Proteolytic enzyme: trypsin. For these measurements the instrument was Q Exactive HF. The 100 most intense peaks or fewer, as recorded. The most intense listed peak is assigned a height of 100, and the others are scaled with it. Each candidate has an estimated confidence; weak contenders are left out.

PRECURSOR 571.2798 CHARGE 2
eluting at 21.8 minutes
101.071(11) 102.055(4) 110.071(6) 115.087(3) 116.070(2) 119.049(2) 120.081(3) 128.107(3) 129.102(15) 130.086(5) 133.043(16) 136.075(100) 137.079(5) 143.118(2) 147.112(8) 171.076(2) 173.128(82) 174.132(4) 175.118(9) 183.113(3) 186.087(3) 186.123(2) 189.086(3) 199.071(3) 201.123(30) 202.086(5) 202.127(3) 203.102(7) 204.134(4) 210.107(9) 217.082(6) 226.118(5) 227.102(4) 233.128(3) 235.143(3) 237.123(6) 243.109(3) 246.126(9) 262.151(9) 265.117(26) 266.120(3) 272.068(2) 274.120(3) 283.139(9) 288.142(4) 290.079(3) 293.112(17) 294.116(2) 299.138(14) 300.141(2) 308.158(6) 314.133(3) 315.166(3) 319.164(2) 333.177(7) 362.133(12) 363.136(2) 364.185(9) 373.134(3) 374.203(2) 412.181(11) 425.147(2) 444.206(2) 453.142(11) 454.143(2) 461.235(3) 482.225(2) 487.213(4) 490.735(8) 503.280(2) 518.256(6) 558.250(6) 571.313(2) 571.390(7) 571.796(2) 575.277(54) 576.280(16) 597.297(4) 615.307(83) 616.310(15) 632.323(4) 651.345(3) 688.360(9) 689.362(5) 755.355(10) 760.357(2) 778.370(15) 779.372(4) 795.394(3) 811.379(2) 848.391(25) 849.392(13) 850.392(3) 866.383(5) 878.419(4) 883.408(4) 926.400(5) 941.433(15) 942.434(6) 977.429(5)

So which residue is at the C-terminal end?
Residue: lysine (K).

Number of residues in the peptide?
The peptide has 10 residues.

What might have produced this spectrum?
TVYYPGQEGK (secure)

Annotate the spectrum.
101.071 (imm(Q)); 102.055 (imm(E)); 129.102 (y1-H2O); 130.086 (y1-NH3); 136.075 (imm(Y)); 137.079 (imm(Y) 13C); 147.112 (y1); 173.128 (a2); 174.132 (a2 13C); 183.113 (b2-H2O); 186.087 (GQ internal); 186.123 (y2-H2O); 201.123 (b2); 202.127 (b2 13C); 204.134 (y2); 283.139 (PGQ internal); 308.158 (y6^2); 315.166 (y3-H2O); 333.177 (y3); 364.185 (b3); 412.181 (PGQE internal); 444.206 (y4-NH3); 461.235 (y4); 518.256 (y5); 597.297 (y6-H2O); 615.307 (y6); 616.310 (y6 13C); 760.357 (y7-H2O); 778.370 (y7); 779.372 (y7 13C); 941.433 (y8); 942.434 (y8 13C); 977.429 (b9-H2O)

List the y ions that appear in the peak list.
y1, y2, y3, y4, y5, y6, y7 and y8.